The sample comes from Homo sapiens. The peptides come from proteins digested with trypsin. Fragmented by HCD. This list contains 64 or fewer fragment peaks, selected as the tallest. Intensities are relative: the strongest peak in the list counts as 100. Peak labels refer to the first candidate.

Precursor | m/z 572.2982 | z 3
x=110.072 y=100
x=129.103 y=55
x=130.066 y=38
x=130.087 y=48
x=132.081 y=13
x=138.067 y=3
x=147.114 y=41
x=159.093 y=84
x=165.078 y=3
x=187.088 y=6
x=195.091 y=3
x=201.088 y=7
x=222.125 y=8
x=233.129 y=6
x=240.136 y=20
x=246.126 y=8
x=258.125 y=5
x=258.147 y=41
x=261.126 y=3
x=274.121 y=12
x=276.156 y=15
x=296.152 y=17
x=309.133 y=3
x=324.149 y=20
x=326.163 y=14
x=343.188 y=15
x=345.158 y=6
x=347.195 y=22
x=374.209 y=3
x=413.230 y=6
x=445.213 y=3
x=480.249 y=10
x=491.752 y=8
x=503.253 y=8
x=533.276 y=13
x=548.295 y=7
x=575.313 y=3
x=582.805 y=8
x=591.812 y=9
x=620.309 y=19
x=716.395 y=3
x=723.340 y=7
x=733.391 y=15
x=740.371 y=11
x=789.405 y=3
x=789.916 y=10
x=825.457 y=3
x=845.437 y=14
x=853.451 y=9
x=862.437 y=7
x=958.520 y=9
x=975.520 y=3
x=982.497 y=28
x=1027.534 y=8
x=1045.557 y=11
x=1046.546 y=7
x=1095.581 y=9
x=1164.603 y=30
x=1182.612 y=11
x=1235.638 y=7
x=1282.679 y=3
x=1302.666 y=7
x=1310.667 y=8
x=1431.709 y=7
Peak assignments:
147.11 y1+
276.16 y2+
347.20 y3+
533.28 y4+
620.31 y5+
733.39 y6+
862.44 y7+
975.52 y8+
1235.64 y10+
324.15 b2+
480.25 b3+
740.37 b5+
853.45 b6+
982.50 b7+
491.75 b7++
1095.58 b8+
548.30 b8++
1182.61 b9+
591.81 b9++
129.10 y1-H2O+
130.09 y1-NH3+
258.15 y2-H2O+
723.34 b5-NH3+
1164.60 b9-H2O+
582.81 b9-H2O++
296.15 a2+
825.46 a6+
201.09 internal AE
233.13 internal PY-CO
246.13 internal SW-CO
258.13 internal WA
261.13 internal PY
274.12 internal SW
343.19 internal WR
345.16 internal SWA
374.21 internal PYL
503.25 internal PYLE
110.07 imm. H
159.09 imm. W
ID: HWRPYLELSWAEK
Match probability: 0.99
PTMs: none
Theoretical neutral mass: 1713.8627 Da
Precursor error: +5.9 ppm
Share of listed intensity explained: 77%
Bond coverage: 10 of 12